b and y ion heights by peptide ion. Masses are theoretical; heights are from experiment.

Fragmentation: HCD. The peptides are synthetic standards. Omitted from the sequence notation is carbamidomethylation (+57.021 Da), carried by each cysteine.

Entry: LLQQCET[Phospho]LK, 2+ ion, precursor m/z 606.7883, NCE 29
m=147.113 i=84 (y1)
m=227.175 i=100 (b2)
m=260.197 i=46 (y2)
m=355.234 i=49 (b3)
m=493.704 i=42 (y7++)
m=570.253 i=36 (y4)
m=730.284 i=56 (y5)
m=858.343 i=26 (y6)
m=986.401 i=41 (y7)
m=1099.485 i=33 (y8)

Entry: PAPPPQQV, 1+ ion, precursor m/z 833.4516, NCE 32
m=169.097 i=3 (b2)
m=246.145 i=3 (y2)
m=266.150 i=3 (b3)
m=363.203 i=3 (b4)
m=471.256 i=14 (y4)
m=568.309 i=53 (y5)
m=665.362 i=100 (y6)
m=736.399 i=2 (y7)

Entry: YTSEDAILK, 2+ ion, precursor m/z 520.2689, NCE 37
m=147.113 i=36 (y1)
m=260.197 i=67 (y2)
m=265.118 i=25 (b2)
m=373.281 i=25 (y3)
m=444.318 i=26 (y4)
m=559.345 i=27 (y5)
m=688.388 i=16 (y6)
m=775.420 i=100 (y7)
m=876.467 i=45 (y8)

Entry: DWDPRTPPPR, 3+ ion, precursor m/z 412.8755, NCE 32
m=175.119 i=7 (y1)
m=272.172 i=2 (y2)
m=302.114 i=4 (b2)
m=369.224 i=2 (y3)
m=410.743 i=100 (y7++)
m=466.277 i=6 (y4)
m=468.257 i=1 (y8++)
m=567.325 i=4 (y5)

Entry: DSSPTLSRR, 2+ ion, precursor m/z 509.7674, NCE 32
m=175.119 i=11 (y1)
m=203.066 i=5 (b2)
m=365.222 i=20 (y6++)
m=408.738 i=9 (y7++)
m=452.254 i=100 (y8++)
m=632.384 i=2 (y5)
m=729.437 i=8 (y6)
m=816.469 i=2 (y7)
m=844.416 i=3 (b8)

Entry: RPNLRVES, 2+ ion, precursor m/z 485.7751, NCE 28
m=106.050 i=9 (y1)
m=254.161 i=8 (b2)
m=319.198 i=25 (b5++)
m=368.732 i=8 (b6++)
m=407.725 i=15 (y7++)
m=433.254 i=100 (b7++)
m=481.288 i=6 (b4)
m=603.346 i=5 (y5)
m=717.389 i=11 (y6)
m=814.442 i=77 (y7)

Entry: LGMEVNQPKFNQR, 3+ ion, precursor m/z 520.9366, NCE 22
m=171.113 i=12 (b2)
m=302.153 i=3 (b3)
m=431.196 i=3 (b4)
m=516.273 i=12 (y8++)
m=530.264 i=1 (b5)
m=565.807 i=23 (y9++)
m=630.328 i=47 (y10++)
m=695.848 i=49 (y11++)
m=724.359 i=100 (y12++)
m=789.437 i=3 (y6)

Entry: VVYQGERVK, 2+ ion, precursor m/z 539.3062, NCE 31
m=147.113 i=17 (y1)
m=199.144 i=44 (b2)
m=246.181 i=3 (y2)
m=358.706 i=5 (y6++)
m=362.207 i=6 (b3)
m=402.282 i=5 (y3)
m=440.238 i=92 (y7++)
m=489.772 i=28 (y8++)
m=490.266 i=14 (b4)
m=531.325 i=4 (y4)
m=588.346 i=48 (y5)
m=716.405 i=37 (y6)
m=832.431 i=4 (b7)
m=879.468 i=100 (y7)
m=931.500 i=3 (b8)
m=978.537 i=8 (y8)